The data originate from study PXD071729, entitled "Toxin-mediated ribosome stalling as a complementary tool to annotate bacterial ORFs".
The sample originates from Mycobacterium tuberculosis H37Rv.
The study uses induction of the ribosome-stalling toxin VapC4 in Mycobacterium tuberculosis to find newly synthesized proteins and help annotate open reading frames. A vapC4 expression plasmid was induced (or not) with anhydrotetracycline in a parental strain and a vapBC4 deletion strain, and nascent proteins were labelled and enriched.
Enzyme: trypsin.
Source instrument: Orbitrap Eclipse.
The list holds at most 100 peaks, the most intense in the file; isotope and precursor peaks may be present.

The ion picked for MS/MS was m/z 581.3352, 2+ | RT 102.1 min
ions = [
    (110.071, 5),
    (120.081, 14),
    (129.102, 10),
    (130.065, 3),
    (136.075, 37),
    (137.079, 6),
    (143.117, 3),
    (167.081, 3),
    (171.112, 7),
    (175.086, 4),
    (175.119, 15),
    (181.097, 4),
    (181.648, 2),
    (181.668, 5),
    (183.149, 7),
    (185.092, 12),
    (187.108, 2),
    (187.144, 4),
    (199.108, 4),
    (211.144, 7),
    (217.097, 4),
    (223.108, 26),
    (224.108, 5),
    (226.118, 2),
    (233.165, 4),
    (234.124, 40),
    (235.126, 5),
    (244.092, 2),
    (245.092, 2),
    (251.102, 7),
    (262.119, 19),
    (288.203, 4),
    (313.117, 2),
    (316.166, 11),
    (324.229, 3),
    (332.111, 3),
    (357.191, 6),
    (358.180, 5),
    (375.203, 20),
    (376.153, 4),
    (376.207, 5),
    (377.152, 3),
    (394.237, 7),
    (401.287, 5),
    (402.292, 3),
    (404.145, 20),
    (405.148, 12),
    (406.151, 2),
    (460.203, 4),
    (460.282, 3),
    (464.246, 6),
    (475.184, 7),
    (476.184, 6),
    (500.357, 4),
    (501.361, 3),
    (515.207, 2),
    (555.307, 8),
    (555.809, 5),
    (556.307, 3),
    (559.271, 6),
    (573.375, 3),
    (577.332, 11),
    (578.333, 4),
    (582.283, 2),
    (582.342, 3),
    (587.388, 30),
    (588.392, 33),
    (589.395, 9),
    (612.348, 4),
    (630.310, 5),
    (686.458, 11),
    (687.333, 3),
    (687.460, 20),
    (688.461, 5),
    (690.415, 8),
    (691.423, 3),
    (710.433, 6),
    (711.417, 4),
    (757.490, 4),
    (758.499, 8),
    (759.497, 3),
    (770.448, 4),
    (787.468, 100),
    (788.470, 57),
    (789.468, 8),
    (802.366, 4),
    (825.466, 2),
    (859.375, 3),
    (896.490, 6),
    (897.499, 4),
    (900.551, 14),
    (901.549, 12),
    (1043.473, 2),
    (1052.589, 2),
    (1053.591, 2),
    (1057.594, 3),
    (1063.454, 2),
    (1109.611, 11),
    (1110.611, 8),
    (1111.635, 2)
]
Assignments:
y1 175.12
y4 464.25
y5 577.33
y6 690.42
y7 787.47
y7 2+ 394.24
y8 900.55
b2 262.12
b3 375.20
y7-NH3 770.45
b2-NH3 245.09
b3-H2O 357.19
b3-NH3 358.18
a2 234.12
int. LPL 324.23
imm(F) 120.08
a2 13C 235.13
b3 13C 376.21
y5 13C 578.33
y6 13C 691.42
y7 13C 788.47
y7 13C2 789.47
y8 13C 901.55
Candidate: NFLPLLTSTR
Confidence: confident, 99%
Modified residues: none; Explained intensity: 42%; Bonds covered: 6 of 9; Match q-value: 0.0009; From protein: Broad-specificity linear acyl-CoA dehydrogenase FadE5 (fadE5, O53666); Residues: 584-593; Observed mass: 1160.656 Da; Order not fixed by the main ion series: N1-F2, T7-T9
Likely also present: SYAPTIGGVADHLATLR (3+), giving b2 251.10, y2 288.20, y5 573.38, y6 710.43, y8 896.49, y10 1052.59, y11 1109.61